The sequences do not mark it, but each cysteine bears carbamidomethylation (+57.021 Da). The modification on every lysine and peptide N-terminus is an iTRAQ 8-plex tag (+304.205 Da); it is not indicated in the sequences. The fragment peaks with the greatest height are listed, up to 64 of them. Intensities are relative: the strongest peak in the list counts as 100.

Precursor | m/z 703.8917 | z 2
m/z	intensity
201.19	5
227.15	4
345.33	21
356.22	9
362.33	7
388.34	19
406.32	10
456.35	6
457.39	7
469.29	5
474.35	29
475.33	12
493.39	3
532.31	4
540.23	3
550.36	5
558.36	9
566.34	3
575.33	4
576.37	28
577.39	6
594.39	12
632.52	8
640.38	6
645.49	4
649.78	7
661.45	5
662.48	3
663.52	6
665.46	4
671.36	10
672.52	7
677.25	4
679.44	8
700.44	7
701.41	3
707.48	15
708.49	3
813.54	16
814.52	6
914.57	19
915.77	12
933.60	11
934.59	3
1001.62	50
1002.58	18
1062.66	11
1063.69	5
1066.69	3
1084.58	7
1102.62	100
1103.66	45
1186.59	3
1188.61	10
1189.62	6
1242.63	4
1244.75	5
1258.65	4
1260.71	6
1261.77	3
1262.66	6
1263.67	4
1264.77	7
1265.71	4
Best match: TSTIPEELGR, very strong
Formula: C53[13C]7H103N16[15N]O21 | Calculated monoisotopic mass: 1405.7720 Da | Mass error: -2.2 ppm | Backbone bonds with an ion: 6 of 9 | From protein: Probable phospholipid-transporting ATPase IIB (Atp9b, D4ABB8) | Order not fixed by the main ion series: P5-E6, L8-R10
Ion assignments: 345.33: y(3), 406.32: b(1), 456.35: y(4)-H2O, 457.39: y(4)-NH3, 474.35: y(4), 493.39: b(2), 566.34: a(3), 576.37: b(3)-H2O, 594.39: b(3), 679.44: a(4), 700.44: y(6), 701.41: y(6) 13C, 707.48: b(4), 708.49: b(4) 13C, 813.54: y(7), 814.52: y(7) 13C, 914.57: y(8), 915.77: y(8) 13C, 933.60: b(6), 934.59: b(6) 13C, 1001.62: y(9), 1002.58: y(9) 13C, 1062.66: b(7), 1063.69: b(7) 13C

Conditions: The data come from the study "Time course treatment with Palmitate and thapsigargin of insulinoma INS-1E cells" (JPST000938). The biological material was derived from Rattus rattus. Recorded for this sample: material: INS-1E insulinoma cells; strain: INS-1E. Cleavage enzyme: trypsin. MS/MS on LTQ Orbitrap Velos, fragmentation by CID. Fragments were measured at unit resolution, so match them within 0.5 m/z.